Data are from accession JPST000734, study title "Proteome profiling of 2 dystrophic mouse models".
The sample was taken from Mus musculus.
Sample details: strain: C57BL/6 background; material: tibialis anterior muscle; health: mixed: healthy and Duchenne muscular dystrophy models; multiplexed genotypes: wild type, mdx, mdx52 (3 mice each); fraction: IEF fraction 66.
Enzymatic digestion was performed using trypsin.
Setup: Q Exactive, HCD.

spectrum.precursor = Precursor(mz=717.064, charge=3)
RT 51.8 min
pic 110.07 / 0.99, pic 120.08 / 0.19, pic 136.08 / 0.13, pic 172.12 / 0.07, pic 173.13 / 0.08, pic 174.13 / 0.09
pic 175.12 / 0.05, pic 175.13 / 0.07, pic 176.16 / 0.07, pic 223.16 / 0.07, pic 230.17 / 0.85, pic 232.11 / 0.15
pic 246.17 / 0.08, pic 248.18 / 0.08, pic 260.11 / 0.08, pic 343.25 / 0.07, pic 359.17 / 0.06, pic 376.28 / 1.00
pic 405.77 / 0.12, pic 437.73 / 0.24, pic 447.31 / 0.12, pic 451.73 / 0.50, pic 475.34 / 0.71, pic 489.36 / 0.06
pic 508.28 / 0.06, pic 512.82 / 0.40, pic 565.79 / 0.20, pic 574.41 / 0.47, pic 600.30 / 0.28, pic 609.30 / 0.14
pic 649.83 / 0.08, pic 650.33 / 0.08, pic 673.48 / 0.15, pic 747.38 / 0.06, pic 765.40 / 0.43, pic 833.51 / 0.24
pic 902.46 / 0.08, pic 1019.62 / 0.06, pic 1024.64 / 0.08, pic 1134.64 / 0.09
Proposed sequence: none found
Neutral mass: 2148.170 Da